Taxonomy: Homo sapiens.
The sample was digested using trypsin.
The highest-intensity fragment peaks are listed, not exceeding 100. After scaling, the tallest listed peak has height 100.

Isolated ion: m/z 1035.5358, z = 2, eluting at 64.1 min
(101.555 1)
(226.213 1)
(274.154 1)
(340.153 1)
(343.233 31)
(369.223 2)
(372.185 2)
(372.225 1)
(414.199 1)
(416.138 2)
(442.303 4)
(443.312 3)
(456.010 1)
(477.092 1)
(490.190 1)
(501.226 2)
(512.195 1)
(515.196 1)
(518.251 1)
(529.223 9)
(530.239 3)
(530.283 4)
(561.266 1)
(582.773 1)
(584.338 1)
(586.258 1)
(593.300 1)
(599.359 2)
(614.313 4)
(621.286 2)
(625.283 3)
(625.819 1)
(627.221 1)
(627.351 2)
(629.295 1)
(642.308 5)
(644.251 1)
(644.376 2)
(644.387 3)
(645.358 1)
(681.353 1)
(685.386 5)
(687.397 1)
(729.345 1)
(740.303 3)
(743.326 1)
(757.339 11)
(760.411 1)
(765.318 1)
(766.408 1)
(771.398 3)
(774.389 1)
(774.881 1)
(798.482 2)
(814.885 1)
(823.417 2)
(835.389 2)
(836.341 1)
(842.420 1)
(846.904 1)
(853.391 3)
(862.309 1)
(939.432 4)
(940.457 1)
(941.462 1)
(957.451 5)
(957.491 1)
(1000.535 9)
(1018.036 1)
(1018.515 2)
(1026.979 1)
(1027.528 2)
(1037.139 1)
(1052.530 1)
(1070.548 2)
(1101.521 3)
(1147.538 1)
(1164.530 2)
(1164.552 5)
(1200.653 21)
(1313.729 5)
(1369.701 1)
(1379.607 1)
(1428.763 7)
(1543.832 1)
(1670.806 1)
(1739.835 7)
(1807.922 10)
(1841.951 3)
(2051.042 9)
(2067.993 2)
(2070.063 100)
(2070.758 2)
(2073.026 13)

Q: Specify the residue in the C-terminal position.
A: The residue is lysine (K).

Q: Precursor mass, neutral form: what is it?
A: M = (m/z − 1.00728) × 2 = 2069.057 Da.

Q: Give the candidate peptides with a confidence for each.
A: LDGNELDLSLSDLNEVPVK
Assignment confidence: very high
Runners-up: none close

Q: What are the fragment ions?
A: 343.233 is y_3, 414.199 is int(GNEL), 442.303 is y_4, 512.195 is b_5-NH3, 529.223 is b_5, 614.313 is a_6, 625.283 is b_6-NH3, 642.308 is b_6, 685.386 is y_6, 729.345 is a_7, 740.303 is b_7-NH3, 757.339 is b_7, 798.482 is y_7, 853.391 is b_8-NH3, 939.432 is b_9-H2O, 957.451 is b_9, 1000.535 is y_9, 1052.530 is b_10-H2O, 1070.548 is b_10, 1200.653 is y_11, 1313.729 is y_12, 1428.763 is y_13, 1841.951 is y_17, 2070.063 is precursor

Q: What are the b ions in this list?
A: b5, b6, b7, b9 and b10.

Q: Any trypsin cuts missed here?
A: None were missed.